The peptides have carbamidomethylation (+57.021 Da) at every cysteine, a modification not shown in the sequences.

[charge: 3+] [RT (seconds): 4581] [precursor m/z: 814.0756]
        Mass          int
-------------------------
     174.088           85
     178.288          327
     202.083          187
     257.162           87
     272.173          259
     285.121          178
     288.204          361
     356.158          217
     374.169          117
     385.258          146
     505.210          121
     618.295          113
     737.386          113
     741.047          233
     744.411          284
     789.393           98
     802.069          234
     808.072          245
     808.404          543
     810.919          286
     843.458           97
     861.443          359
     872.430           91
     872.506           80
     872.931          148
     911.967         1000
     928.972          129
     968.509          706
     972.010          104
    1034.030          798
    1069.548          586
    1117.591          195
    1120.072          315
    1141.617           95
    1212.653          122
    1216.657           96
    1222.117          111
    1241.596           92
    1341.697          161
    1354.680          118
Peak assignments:
288.204: y2 +LR
744.411: y6
872.506: y7 +K
1117.591: y9 +NM
1216.657: y10 +V
737.386: y12^2 +NE[+14.0157]
810.919: y13^2 +F
861.443: y14^2 +T
911.967: y15^2 +T
968.509: y16^2 +L
1034.030: y17^2 +M
1069.548: y18^2 +A
1120.072: y19^2 +T
202.083: b2 +NS
374.169: b4 +TA
505.210: b5 +M
618.295: b6 +L
1341.697: y11-18
285.121: b3-18
356.158: b4-18
174.088: a2
808.072: prec-18^3
808.404: prec-17^3
Best hit: NSTAMLTTFNE[+14.0157]VNMKPIMDLR
Match probability: 90%
Mods: methylation on E11 | Chemical formula: C104H174N28O33S3 | Monoisotopic mass: 2439.1960 Da | Cleavages seen: 13 of 20 | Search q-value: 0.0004 | Protein: Dihydrolipoyllysine-residue succinyltransferase component of 2-oxoglutarate dehydrogenase complex (sucB, P0AFG7) | Taxon: Escherichia coli

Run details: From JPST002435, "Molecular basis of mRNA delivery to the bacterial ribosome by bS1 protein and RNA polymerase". Source organism: Escherichia coli. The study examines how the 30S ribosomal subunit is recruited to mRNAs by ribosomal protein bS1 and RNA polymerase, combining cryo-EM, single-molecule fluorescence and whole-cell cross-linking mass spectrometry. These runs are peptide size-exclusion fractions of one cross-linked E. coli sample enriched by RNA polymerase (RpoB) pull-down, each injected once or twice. Sample details: fraction: peptide SEC fraction 8. Proteins were digested with trypsin. Run on Orbitrap Fusion Lumos, fragmented with HCD.